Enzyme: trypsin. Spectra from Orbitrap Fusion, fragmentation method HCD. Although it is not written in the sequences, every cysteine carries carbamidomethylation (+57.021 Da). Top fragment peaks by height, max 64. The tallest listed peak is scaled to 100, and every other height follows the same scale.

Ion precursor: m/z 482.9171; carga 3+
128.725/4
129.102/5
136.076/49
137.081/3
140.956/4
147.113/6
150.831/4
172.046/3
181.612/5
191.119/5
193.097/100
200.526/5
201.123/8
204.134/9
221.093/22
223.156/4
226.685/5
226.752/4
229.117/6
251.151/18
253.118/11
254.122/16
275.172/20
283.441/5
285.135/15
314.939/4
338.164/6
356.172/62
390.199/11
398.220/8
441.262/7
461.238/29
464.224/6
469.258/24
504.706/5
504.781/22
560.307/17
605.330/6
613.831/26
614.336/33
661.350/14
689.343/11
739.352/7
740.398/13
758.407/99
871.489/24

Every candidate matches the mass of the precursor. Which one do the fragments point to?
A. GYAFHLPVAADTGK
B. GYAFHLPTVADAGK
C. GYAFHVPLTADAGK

B fits best.

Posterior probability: 0.99
Assignments: 129.102 y_1-H2O; 136.076 immonium Y; 137.081 immonium Y 13C; 147.113 y_1; 193.097 a_2; 201.123 internal-TV; 204.134 y_2; 221.093 b_2; 223.156 internal-HL-CO; 251.151 internal-HL; 275.172 y_3; 285.135 internal-FH; 356.172 internal-AFH; 390.199 y_4; 398.220 internal-FHL; 461.238 y_5; 469.258 internal-AFHL; 504.781 y_10++; 560.307 y_6; 613.831 y_12++; 614.336 y_12++ 13C; 661.350 y_7; 689.343 b_6; 740.398 y_8-H2O; 758.407 y_8; 871.489 y_9